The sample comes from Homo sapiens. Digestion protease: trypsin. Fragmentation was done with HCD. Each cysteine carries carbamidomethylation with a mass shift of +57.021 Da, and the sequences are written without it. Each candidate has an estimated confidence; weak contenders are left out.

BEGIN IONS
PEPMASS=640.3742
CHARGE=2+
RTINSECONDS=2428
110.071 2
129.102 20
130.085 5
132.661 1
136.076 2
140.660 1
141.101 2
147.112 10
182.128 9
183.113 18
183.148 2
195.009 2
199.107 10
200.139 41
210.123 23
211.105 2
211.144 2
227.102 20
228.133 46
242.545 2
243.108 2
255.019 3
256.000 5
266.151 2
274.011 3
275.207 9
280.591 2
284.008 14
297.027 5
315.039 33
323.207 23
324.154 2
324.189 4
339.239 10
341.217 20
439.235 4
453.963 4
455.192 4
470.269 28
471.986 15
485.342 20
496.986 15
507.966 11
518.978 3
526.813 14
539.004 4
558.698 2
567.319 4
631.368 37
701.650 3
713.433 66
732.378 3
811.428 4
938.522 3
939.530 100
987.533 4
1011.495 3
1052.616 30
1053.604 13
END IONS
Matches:
1) QVLPQ[Deamidated]PMPIKK (99%)
Mods: deamidation on Q5; Molecular formula: C59H102N14O15S; Mass error: -2.4 ppm; Share of listed intensity explained: 75%; Protein's organism: Homo sapiens; Order not shown by the fragments: Q1-V2, P4-Q5, P6-M7, P8-I9
Marked peaks: {"129.10": "y1-H2O", "130.09": "y1-NH3", "147.11": "y1", "183.15": "internal LP-CO", "199.11": "internal PQ[Deamidated]-CO", "200.14": "a2", "210.12": "b2-H2O", "211.11": "b2-NH3", "211.14": "internal LP", "227.10": "internal PQ[Deamidated]", "228.13": "b2", "275.21": "y2", "323.21": "b3-H2O", "324.15": "internal PQ[Deamidated]P", "324.19": "b3-NH3", "339.24": "internal PIK", "341.22": "b3", "439.24": "internal PMPI", "455.19": "internal PQ[Deamidated]PM", "470.27": "y8^2", "485.34": "y4", "526.81": "y9^2", "567.32": "b5", "631.37": "prec-H2O^2", "713.43": "y6", "939.53": "y8", "987.53": "b9-H2O", "1052.62": "y9"}